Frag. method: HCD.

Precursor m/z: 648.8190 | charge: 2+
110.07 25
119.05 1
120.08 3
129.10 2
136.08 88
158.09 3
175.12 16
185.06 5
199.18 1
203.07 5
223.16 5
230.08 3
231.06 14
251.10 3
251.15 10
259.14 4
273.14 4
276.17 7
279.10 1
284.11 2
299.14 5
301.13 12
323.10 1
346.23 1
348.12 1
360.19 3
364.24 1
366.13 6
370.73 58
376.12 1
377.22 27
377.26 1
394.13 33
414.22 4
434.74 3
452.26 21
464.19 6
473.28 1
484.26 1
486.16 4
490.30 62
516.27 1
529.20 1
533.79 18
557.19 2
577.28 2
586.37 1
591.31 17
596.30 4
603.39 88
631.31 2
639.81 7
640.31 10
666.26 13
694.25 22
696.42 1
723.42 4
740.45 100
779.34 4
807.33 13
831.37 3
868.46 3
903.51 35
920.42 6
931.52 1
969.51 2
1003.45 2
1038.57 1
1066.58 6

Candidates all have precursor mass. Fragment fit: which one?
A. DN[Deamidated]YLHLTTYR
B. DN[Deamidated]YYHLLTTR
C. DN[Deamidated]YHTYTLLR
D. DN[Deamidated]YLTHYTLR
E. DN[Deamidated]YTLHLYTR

Answer: B
b and y ion matches: 8 for A, 18 for B, 8 for C, 8 for D and 9 for E.

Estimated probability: 99%
Peak identities:
* 740.45 = y6
* 603.39 = y5
* 136.08 = imm Y
* 490.30 = y4
* 370.73 = y6++
* 903.51 = y7
* 394.13 = b3
* 377.22 = y3
* 110.07 = imm H
* 694.25 = b5
* 452.26 = y7++
* 533.79 = y8++
* 591.31 = y9++
* 175.12 = y1
* 231.06 = b2
* 807.33 = b6
* 666.26 = a5
* 301.13 = internal YH
* 251.15 = internal HL
* 640.31 = precursor-H2O++ iso1
* 639.81 = precursor-H2O++
* 276.17 = y2
* 464.19 = internal YYH
* 920.42 = b7
* 366.13 = a3
* 1066.58 = y8
* 223.16 = internal HL-CO
* 203.07 = a2
* 414.22 = internal YHL
* 723.42 = y6-NH3
* 259.14 = y2-NH3
* 779.34 = a6
* 273.14 = internal YH-CO
* 158.09 = y1-NH3
* 360.19 = y3-NH3
* 251.10 = internal N[Deamidated]Y-CO
* 577.28 = internal YYHL
* 557.19 = b4
* 473.28 = y4-NH3
* 529.20 = a4
* 364.24 = internal HLL
* 376.12 = b3-H2O
* 279.10 = internal N[Deamidated]Y